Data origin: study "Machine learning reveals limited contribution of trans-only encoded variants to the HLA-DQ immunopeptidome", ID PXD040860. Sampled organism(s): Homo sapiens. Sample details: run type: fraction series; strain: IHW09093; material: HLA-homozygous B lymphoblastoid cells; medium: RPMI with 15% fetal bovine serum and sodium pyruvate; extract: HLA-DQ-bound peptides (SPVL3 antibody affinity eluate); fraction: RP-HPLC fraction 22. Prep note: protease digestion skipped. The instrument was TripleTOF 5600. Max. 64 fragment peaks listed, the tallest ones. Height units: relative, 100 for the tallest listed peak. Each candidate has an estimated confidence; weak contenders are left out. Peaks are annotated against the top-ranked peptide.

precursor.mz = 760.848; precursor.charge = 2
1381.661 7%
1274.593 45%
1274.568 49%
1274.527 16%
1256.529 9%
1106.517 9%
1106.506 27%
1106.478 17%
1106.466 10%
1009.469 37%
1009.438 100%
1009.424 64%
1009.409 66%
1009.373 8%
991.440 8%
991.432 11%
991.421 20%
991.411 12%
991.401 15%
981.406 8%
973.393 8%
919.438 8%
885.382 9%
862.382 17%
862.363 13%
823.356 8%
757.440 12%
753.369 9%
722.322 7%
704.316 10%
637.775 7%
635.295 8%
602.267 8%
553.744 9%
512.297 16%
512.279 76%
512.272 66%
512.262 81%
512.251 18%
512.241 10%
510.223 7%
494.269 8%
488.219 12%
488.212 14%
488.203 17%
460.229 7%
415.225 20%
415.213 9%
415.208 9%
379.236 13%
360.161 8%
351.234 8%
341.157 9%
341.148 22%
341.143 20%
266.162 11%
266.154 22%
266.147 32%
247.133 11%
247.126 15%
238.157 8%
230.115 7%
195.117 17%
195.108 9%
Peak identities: 247.13 (y2+), 415.21 (y4+), 512.27 (y5+), 360.16 (b3+), 488.21 (b4+), 635.30 (b5+), 722.32 (b6+), 823.36 (b7+), 1009.42 (b9+), 1106.48 (b10+), 1274.57 (b12+), 494.27 (y5-H2O+), 704.32 (b6-H2O+), 862.38 (b8-H2O+), 991.41 (b9-H2O+), 1256.53 (b12-H2O+), 266.15 (int PPA), 341.14 (int PDQ), 379.24 (int PPAL)
Likeliest peptide: FPDQFSTGEPPALD [98%]
Chemical formula: C69H97N15O24 | Calculated mass: 1519.6831 Da | Cleavages seen: 8 of 13 | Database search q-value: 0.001 | Species: Homo sapiens